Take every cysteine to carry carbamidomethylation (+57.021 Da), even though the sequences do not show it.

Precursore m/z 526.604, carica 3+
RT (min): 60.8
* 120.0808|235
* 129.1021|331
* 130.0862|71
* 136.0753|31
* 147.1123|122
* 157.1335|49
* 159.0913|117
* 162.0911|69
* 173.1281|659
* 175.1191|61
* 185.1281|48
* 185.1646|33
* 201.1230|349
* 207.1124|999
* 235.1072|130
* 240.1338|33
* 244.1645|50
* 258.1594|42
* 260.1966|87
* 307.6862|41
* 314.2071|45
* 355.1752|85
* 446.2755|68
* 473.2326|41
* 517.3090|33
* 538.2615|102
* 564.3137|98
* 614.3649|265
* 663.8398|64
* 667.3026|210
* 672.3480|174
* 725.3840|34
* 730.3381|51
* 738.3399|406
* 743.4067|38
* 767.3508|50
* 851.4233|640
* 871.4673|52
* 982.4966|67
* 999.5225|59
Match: SFSEKQQEPAWLK
Posterior probability: 0.99
Monoisotopic mass: 1576.7886 Da; Intensity explained: 52%; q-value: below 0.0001; Protein: FeS assembly protein SufD (BATR1942_14265, A0ABM5M137); Species: Bacillus atrophaeus; Order not shown by the fragments: S1-F2, S3-E4
Explained peaks:
147.1123  y1
260.1966  y2
446.2755  y3
517.3090  y4
614.3649  y5
307.6862  y5(2+)
743.4067  y6
871.4673  y7
999.5225  y8
564.3137  y9(2+)
672.3480  y11(2+)
235.1072  b2
129.1021  y1-18
130.0862  y1-17
982.4966  y8-17
663.8398  y11-17(2+)
207.1124  a2
355.1752  int PAW
473.2326  int SEKQ
120.0808  imm(F)
159.0913  imm(W)

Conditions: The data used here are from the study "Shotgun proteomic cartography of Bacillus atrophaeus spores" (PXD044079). Taxon: Bacillus atrophaeus ATCC 9372. The sample: strain: ATCC 9372; material: spores; extract: SDS-PAGE single band, trypsin digest. Enzyme: trypsin. The spectra were recorded on Q Exactive HF.